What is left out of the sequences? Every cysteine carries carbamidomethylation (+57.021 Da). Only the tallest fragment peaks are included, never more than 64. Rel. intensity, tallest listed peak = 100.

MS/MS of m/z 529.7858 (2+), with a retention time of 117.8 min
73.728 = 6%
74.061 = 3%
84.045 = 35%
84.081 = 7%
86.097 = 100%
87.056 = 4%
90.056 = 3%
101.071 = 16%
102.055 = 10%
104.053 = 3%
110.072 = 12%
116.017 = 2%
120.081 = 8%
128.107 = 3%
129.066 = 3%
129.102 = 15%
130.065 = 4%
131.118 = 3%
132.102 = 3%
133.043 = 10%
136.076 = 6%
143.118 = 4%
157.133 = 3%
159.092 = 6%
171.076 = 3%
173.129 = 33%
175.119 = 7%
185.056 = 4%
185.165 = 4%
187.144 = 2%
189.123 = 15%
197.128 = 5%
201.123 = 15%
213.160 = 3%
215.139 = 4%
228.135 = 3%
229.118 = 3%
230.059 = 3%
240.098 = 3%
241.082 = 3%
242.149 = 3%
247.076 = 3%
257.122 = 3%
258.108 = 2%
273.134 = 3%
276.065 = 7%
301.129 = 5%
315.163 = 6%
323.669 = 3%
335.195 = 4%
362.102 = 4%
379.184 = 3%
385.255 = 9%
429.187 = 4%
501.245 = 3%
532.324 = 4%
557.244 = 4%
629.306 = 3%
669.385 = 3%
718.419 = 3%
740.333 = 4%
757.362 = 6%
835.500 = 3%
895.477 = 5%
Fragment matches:
ion	m/z
Q-NH3 immonium	84.045
L/I immonium	86.097
N immonium	87.056
y(1)	90.056
Q immonium	101.071
W immonium	159.092
a(2)	173.129
internal LV-CO	185.165
y(2)	189.123
b(2)	201.123
internal LV	213.160
internal IN	228.135
internal QL	242.149
internal NW-CO	273.134
internal NW	301.129
b(3)	315.163
internal NWQ	429.187
b(4)	501.245
internal NWQQ	557.244
b(5)	629.306
b(6)-NH3	740.333
b(6)	757.362
Candidate: SINWQQLVA
Match probability: 90%
Monoisotopic mass: 1057.5556 Da | Precursor error: +1.3 ppm | Intensity explained: 58% | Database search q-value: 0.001 | Observed mass: 1057.557 Da | Peptide ends: one end was not made by the enzyme

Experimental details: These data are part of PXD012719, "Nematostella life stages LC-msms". Sampled organism(s): Nematostella vectensis. Peptides were produced with trypsin as the protease. The fragmentation method was HCD, and the measurements were made on Q Exactive.